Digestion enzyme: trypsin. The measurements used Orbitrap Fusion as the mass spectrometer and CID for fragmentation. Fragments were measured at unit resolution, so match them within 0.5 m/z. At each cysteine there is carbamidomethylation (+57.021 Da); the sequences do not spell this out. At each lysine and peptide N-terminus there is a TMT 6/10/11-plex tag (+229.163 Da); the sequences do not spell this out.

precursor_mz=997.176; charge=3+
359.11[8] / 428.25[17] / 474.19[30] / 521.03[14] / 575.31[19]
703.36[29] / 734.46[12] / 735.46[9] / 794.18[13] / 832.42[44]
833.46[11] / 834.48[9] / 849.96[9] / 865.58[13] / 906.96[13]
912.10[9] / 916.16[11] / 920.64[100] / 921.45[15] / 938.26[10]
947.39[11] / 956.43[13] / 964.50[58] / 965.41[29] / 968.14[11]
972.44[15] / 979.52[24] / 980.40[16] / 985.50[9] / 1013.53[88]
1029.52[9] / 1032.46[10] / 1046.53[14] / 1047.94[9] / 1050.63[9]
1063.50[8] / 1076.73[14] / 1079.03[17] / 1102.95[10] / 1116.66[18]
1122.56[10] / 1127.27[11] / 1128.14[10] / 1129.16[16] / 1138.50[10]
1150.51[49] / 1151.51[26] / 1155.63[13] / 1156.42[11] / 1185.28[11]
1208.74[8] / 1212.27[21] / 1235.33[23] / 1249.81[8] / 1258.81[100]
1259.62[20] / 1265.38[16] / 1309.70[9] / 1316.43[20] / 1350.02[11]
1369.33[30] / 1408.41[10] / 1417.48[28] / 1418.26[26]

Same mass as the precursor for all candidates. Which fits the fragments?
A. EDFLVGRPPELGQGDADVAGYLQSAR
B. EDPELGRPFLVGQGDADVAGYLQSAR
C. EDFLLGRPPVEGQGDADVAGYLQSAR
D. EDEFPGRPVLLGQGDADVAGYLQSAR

A fits best. Matched ions (b and y): 27 for A, 18 for B, 22 for C and 20 for D.

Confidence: 99%
Identified fragments: y9 964.50, y11 1150.51, y19++ 972.44, y20++ 1050.63, y21++ 1079.03, y23++ 1185.28, y24++ 1258.81, y25++ 1316.43, b1 359.11, b2 474.19, b4 734.46, b7 1046.53, b15++ 920.64, b16++ 956.43, b17++ 1013.53, b18++ 1063.50, b20++ 1127.27, b21++ 1208.74, b25++ 1408.41, b7-NH3 1029.52, y9 isotope 965.41, y11 isotope 1151.51